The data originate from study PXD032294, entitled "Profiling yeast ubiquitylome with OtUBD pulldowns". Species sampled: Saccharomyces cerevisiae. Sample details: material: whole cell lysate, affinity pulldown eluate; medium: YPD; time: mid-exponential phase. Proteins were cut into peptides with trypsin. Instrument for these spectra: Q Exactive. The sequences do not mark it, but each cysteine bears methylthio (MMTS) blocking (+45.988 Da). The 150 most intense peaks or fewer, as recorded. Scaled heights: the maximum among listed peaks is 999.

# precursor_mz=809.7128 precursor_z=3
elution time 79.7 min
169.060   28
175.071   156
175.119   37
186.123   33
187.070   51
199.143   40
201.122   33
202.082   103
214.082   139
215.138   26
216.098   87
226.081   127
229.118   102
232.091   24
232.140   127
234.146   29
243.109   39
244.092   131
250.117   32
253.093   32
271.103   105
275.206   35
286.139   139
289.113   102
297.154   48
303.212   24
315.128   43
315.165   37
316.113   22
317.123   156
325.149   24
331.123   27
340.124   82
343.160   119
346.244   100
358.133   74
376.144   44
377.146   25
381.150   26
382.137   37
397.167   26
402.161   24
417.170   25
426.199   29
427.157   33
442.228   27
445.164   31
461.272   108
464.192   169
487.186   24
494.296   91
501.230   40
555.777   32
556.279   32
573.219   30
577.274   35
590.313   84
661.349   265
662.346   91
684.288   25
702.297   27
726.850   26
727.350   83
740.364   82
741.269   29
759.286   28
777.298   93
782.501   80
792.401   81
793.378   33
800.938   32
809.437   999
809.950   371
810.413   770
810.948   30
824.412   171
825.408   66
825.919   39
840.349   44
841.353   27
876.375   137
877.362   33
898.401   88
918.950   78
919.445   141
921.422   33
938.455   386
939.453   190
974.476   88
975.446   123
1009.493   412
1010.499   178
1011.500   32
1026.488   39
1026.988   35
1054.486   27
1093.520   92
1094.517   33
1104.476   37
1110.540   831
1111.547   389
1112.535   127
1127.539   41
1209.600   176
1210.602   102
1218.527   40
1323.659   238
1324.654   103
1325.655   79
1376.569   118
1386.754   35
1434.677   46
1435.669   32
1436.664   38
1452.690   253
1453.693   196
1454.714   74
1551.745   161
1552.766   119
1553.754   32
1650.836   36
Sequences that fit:
- SSGGSSQGEVVENVTANYAEDAKK [99%]
PTMs: none
Molecular formula: C99H159N29O42
Monoisotopic mass: 2426.1197 Da
Mass error: -1.3 ppm
Backbone bonds with an ion: 19 of 23
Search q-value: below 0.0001
Protein: L-2-aminoadipate reductase (LYS2, P07702)
Organism: Saccharomyces cerevisiae
Fragment annotation:
169.060 → int(GE-H2O)
175.071 → b2
187.070 → int(GE)
199.143 → int(VV)
201.122 → int(VT)
202.082 → int(SGG)
214.082 → b3-H2O
216.098 → int(SQ)
226.081 → int(EN-H2O)
229.118 → int(EV)
232.091 → b3
244.092 → int(EN)
271.103 → b4-H2O
275.206 → y2
286.139 → int(GEV)
289.113 → b4
297.154 → int(NVT-H2O)
315.128 → int(QGE)
315.165 → int(NVT)
316.113 → int(AED)
325.149 → int(VEN-H2O)
343.160 → int(VEN)
346.244 → y3
358.133 → b5-H2O
376.144 → b5
377.146 → b5 isotope
402.161 → int(SQGE)
442.228 → int(VVEN)
445.164 → b6-H2O
461.272 → y4
555.777 → y10++
556.279 → y10++ isotope
573.219 → b7-H2O
590.313 → y5
661.349 → y6
726.850 → y13++
759.286 → b9-H2O
777.298 → b9
824.412 → y7
825.919 → y15++
876.375 → b10
918.950 → y17++
919.445 → y17++ isotope
921.422 → y8-NH3
938.455 → y8
939.453 → y8 isotope
974.476 → y18-NH3++
975.446 → b11
1009.493 → y9
1010.499 → y9 isotope
1011.500 → y9 2nd isotope
1026.488 → y19++
1026.988 → y19++ isotope
1093.520 → y10-NH3
1094.517 → y10-NH3 isotope
1104.476 → b12
1110.540 → y10
1111.547 → y10 isotope
1209.600 → y11
1210.602 → y11 isotope
1218.527 → b13
1323.659 → y12
1324.654 → y12 isotope
1325.655 → y12 2nd isotope
1434.677 → y13-H2O
1435.669 → y13-H2O isotope
1436.664 → y13-H2O 2nd isotope
1452.690 → y13
1453.693 → y13 isotope
1551.745 → y14
1650.836 → y15